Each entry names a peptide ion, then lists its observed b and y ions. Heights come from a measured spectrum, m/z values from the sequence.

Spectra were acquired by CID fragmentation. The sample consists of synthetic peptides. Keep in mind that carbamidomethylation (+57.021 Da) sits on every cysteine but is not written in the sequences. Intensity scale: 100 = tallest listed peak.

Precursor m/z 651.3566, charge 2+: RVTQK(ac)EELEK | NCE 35
```text
256.18 = 2.0 "b2+"
276.16 = 13.0 "y2+"
328.20 = 3.0 "b5++"
357.22 = 6.0 "b3+"
389.24 = 27.0 "y3+"
392.72 = 5.0 "b6++"
457.24 = 12.0 "b7++"
473.25 = 2.0 "y7++"
485.28 = 13.0 "b4+"
513.78 = 8.0 "b8++"
518.28 = 30.0 "y4+"
578.30 = 3.0 "b9++"
655.39 = 8.0 "b5+"
784.43 = 63.0 "b6+"
817.43 = 9.0 "y6+"
913.47 = 100.0 "b7+"
945.49 = 2.0 "y7+"
1026.56 = 81.0 "b8+"
1046.54 = 5.0 "y8+"
1145.60 = 6.0 "y9+"
1155.60 = 95.0 "b9+"
```

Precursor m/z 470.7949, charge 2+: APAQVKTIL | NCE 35
```text
169.10 = 11.0 "b2+"
240.13 = 9.0 "b3+"
245.19 = 7.0 "y2+"
298.18 = 2.0 "b6++"
346.23 = 1.0 "y3+"
348.71 = 6.0 "b7++"
351.23 = 3.0 "y6++"
368.19 = 18.0 "b4+"
386.75 = 7.0 "y7++"
405.25 = 40.0 "b8++"
435.28 = 100.0 "y8++"
474.33 = 1.0 "y4+"
573.40 = 29.0 "y5+"
595.36 = 19.0 "b6+"
696.40 = 11.0 "b7+"
701.46 = 11.0 "y6+"
772.49 = 35.0 "y7+"
809.49 = 46.0 "b8+"
869.55 = 2.0 "y8+"
```

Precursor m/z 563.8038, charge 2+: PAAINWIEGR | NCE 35
```text
169.10 = 13.0 "b2+"
175.12 = 6.0 "y1+"
232.14 = 19.0 "y2+"
240.13 = 42.0 "b3+"
353.22 = 19.0 "b4+"
361.18 = 20.0 "y3+"
387.70 = 3.0 "y6++"
444.24 = 3.0 "y7++"
467.26 = 19.0 "b5+"
474.27 = 51.0 "y4+"
515.28 = 10.0 "y9++"
653.34 = 14.0 "b6+"
660.35 = 100.0 "y5+"
766.42 = 4.0 "b7+"
774.39 = 100.0 "y6+"
887.47 = 26.0 "y7+"
895.47 = 13.0 "b8+"
952.49 = 3.0 "b9+"
958.51 = 45.0 "y8+"
1029.55 = 10.0 "y9+"
```

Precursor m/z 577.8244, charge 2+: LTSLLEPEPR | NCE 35
```text
175.12 = 4.0 "y1+"
215.14 = 9.0 "b2+"
272.17 = 12.0 "y2+"
302.17 = 2.0 "b3+"
314.16 = 2.0 "y5++"
370.70 = 2.0 "y6++"
401.21 = 2.0 "y3+"
415.26 = 13.0 "b4+"
427.24 = 2.0 "y7++"
470.76 = 13.0 "y8++"
498.27 = 100.0 "y4+"
521.28 = 4.0 "y9++"
528.34 = 25.0 "b5+"
627.31 = 74.0 "y5+"
657.38 = 36.0 "b6+"
740.39 = 43.0 "y6+"
754.43 = 2.0 "b7+"
853.48 = 6.0 "y7+"
883.48 = 10.0 "b8+"
940.51 = 28.0 "y8+"
980.53 = 5.0 "b9+"
1041.56 = 1.0 "y9+"
```

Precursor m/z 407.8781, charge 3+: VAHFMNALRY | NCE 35
```text
171.11 = 2.0 "b2+"
182.08 = 18.0 "y1+"
226.14 = 7.0 "y3++"
228.12 = 1.0 "b4++"
261.66 = 11.0 "y4++"
293.64 = 5.0 "b5++"
308.17 = 4.0 "b3+"
318.68 = 13.0 "y5++"
338.18 = 50.0 "y2+"
350.67 = 23.0 "b6++"
384.20 = 6.0 "y6++"
386.18 = 30.0 "b7++"
442.73 = 2.0 "b8++"
451.27 = 100.0 "y3+"
455.24 = 3.0 "b4+"
457.73 = 3.0 "y7++"
520.78 = 14.0 "b9++"
522.30 = 50.0 "y4+"
526.26 = 8.0 "y8++"
561.78 = 16.0 "y9++"
586.28 = 12.0 "b5+"
636.35 = 18.0 "y5+"
700.32 = 8.0 "b6+"
771.36 = 6.0 "b7+"
```

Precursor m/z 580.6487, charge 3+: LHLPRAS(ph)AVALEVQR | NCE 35
```text
251.15 = 46.0 "b2+"
303.18 = 1.0 "y2+"
322.69 = 2.0 "y5++"
344.72 = 1.0 "b6++"
358.21 = 1.0 "y6++"
364.23 = 32.0 "b3+"
402.25 = 10.0 "y3+"
407.74 = 1.0 "y7++"
428.22 = 1.0 "b7++"
443.26 = 1.0 "y8++"
463.73 = 1.0 "b8++"
513.27 = 12.0 "b9++"
526.76 = 1.0 "y9++"
531.29 = 20.0 "y4+"
562.28 = 11.0 "y10++"
605.33 = 6.0 "b11++"
640.33 = 45.0 "y11++"
644.37 = 15.0 "y5+"
669.85 = 7.0 "b12++"
688.43 = 2.0 "b6+"
688.86 = 100.0 "y12++"
715.41 = 21.0 "y6+"
745.40 = 100.0 "y13++"
783.41 = 1.0 "b14++"
813.93 = 2.0 "y14++"
814.48 = 6.0 "y7+"
885.52 = 5.0 "y8+"
1025.53 = 1.0 "b9+"
```

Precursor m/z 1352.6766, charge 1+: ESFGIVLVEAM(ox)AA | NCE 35
```text
534.26 = 1.0 "b5+"
607.28 = 2.0 "y6+"
633.32 = 2.0 "b6+"
720.36 = 5.0 "y7+"
746.41 = 5.0 "b7+"
819.43 = 3.0 "y8+"
845.48 = 16.0 "b8+"
932.51 = 3.0 "y9+"
974.52 = 14.0 "b9+"
1045.56 = 26.0 "b10+"
1136.60 = 1.0 "y11+"
1192.59 = 47.0 "b11+"
1263.63 = 100.0 "b12+"
```

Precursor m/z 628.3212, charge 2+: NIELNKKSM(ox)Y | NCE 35
```text
228.13 = 22.7 "b2+"
329.12 = 9.1 "y2+"
357.18 = 27.3 "b3+"
416.15 = 13.6 "y3+"
450.24 = 9.1 "y7++"
464.27 = 9.1 "b8++"
470.26 = 9.1 "b4+"
514.76 = 68.2 "y8++"
537.78 = 100.0 "b9++"
544.24 = 27.3 "y4+"
571.30 = 36.4 "y9++"
584.30 = 22.7 "b5+"
672.34 = 13.6 "y5+"
712.40 = 4.5 "b6+"
786.38 = 36.4 "y6+"
840.49 = 22.7 "b7+"
899.47 = 50.0 "y7+"
927.53 = 13.6 "b8+"
1028.51 = 59.1 "y8+"
1074.56 = 9.1 "b9+"
```